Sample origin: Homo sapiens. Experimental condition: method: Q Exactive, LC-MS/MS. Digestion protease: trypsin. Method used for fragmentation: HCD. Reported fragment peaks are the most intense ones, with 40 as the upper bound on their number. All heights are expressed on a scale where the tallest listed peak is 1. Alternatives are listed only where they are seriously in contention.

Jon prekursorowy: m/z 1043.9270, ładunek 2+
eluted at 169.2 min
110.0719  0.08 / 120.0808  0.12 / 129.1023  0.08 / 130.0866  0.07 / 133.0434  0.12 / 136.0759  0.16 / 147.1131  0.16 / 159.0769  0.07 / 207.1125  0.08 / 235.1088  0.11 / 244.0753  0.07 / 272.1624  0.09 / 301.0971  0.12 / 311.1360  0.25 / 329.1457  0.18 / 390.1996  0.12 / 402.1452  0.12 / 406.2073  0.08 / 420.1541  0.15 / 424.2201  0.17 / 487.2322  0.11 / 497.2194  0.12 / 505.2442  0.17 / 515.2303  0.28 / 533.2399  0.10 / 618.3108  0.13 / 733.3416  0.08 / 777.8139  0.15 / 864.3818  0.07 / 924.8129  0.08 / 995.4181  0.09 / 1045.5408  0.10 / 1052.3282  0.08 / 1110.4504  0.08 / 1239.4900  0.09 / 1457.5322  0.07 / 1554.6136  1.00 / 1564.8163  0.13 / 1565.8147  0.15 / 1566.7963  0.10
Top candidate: GTC(cam)TLPSMEDMMN(deam)DINEK, very strong, 99%
Modifications: carbamidomethylation on C3 and deamidation on N13; Elemental formula: C82H135N21O34S4; Calculated monoisotopic mass: 2085.8363 Da; Error: +1.5 ppm; Bonds covered: 11 of 17; Protein match: Flavin-containing monooxygenase 3 (FMO3, P31513); Protein positions: 395-412; Species: Homo sapiens; Observed mass: 2085.839 Da
Ions assigned: y13 = 1554.6136, b5-18 = 515.2303, a5 = 505.2442, y1 = 147.1131, y13^2+ = 777.8139, b4 = 420.1541, y5 = 618.3108, y3 = 390.1996, C(cam) immonium = 133.0434, b4-18 = 402.1452, b3-18 = 301.0971, b5 = 533.2399, y10 = 1239.4900, y8 = 995.4181, y1-18 = 129.1023, y6 = 733.3416, y9 = 1110.4504, y7 = 864.3818, b2 = 159.0769, y1-17 = 130.0866